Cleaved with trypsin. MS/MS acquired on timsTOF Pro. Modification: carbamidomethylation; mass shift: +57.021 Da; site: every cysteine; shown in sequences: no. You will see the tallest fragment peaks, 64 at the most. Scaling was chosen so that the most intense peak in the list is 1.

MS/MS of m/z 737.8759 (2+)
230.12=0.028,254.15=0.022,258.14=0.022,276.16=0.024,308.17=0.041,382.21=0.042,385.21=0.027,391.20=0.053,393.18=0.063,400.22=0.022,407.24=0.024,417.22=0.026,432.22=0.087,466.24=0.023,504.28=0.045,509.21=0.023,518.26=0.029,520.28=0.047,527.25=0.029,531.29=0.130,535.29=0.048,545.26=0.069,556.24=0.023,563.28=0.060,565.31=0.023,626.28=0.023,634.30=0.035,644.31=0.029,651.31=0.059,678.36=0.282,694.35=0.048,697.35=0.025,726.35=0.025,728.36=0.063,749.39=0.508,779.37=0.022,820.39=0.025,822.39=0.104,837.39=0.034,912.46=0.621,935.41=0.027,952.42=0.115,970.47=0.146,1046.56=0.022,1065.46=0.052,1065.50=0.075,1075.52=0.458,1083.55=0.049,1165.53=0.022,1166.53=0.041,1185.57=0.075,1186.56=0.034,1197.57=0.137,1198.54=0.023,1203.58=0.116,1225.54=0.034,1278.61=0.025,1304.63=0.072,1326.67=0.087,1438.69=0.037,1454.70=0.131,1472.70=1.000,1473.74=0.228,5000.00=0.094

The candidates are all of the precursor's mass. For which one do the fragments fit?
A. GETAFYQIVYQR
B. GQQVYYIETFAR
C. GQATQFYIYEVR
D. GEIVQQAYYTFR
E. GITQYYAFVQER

Option E: GITQYYAFVQER.

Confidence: very strong
Assigned peaks:
  912.46 y7
  749.39 y6
  1075.52 y8
  678.36 y5
  531.29 y4
  1203.58 y9
  432.22 y3
  1185.57 y9-H2O
  1304.63 y10
  393.18 internal TQY
  563.28 b5
  535.29 a5
  382.21 b4-H2O
  1186.56 y9-NH3
  230.12 internal TQ
  726.35 b6
  556.24 internal TQYY
  400.22 b4
  254.15 b3-H2O
Apparently also in the isolation window: HGIVEDWDLMEK [z=2] - y2 276.16, b3 308.17, b4 407.24, y4 520.28, b6 651.31, b7 837.39, b8 952.42, y8 1065.46, b9 1065.50